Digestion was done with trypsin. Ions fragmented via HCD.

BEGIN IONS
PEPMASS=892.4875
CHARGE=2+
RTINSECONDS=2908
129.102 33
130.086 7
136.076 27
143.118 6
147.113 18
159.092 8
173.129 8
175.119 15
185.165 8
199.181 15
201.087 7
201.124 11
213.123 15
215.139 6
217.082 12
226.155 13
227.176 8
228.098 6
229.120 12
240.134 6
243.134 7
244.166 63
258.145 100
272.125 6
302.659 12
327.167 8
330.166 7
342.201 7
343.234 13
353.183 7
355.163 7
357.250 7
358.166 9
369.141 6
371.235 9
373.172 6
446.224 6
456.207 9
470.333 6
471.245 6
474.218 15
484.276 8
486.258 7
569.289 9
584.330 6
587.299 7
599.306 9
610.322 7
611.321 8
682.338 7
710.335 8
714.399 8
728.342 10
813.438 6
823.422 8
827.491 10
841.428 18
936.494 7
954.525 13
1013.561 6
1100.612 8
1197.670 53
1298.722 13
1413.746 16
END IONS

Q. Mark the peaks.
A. 147.113 = y1 +K, 244.166 = y2 +P, 357.250 = y3 +L, 470.333 = y4 +L, 714.399 = y6 +DE, 827.491 = y7 +L, 1100.612 = y10 +SSV, 1197.670 = y11 +P, 1298.722 = y12 +T, 1413.746 = y13 +D, 258.145 = b3 +SGL, 486.258 = b5 +ID, 587.299 = b6 +T, 129.102 = y1-H2O, 130.086 = y1-NH3, 226.155 = y2-H2O, 240.134 = b3-H2O, 569.289 = b6-H2O, 199.181 = int. LI-CO, 201.124 = int. ID-CO, 215.139 = int. EL-CO, 217.082 = int. DT, 227.176 = int. LI, 229.120 = int. ID, 243.134 = int. EL, 272.125 = int. PSS, 330.166 = int. IDT, 342.201 = int. LID, 373.172 = int. TPSS, 471.245 = int. LDEL, 484.276 = int. PSSVL, 599.306 = int. PSSVLD

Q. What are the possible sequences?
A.
1. SGLIDTPSSVLDELLPK (99%)

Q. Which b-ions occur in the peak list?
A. b3, b5 and b6.

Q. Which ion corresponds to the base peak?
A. m/z 258.145 is labelled b3, which refers to the first 3 residues (SGL), charge 1+.

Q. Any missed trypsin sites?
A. Missed sites: 0.

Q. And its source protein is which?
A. Protein FAM91A1 (EmuJ_000747500, A0A068Y5Z3), residues 149 to 165.